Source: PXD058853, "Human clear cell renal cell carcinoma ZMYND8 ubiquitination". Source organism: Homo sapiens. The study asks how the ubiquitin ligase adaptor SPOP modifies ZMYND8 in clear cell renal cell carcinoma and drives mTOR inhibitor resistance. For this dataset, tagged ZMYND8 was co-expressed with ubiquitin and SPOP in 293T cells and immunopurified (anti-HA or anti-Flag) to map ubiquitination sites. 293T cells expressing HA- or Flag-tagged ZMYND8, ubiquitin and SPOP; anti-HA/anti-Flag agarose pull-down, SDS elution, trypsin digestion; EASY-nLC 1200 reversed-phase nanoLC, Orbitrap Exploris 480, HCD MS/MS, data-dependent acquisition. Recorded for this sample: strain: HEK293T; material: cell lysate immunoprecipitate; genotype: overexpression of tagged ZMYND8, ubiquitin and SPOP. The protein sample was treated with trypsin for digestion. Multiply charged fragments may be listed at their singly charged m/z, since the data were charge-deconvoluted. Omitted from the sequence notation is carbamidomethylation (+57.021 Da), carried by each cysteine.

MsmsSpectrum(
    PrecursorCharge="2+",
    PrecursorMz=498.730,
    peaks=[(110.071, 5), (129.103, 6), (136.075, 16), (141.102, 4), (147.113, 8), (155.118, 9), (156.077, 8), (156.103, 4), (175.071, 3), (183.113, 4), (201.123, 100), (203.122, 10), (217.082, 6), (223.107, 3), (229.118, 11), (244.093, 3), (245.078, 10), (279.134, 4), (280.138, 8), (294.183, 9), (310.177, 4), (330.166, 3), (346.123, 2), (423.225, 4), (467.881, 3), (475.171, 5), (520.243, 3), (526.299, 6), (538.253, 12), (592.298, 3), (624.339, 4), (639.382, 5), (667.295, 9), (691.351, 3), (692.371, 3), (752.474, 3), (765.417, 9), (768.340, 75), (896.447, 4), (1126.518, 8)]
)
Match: DITEDEFK
Reliability: 99%
Theoretical neutral mass: 995.4448 Da | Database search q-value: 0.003 | Taxon: Homo sapiens | Measured neutral mass: 995.445 Da
Ion assignments: y1-H2O (129.103), y1 (147.113), a2 (201.123), ED-CO internal (217.082), b2 (229.118), ED internal (245.078), y2 (294.183), b3 (330.166), TED internal (346.123), y3 (423.225), TEDE internal (475.171), y4-H2O (520.243), y4 (538.253), y5 (667.295), y6 (768.340)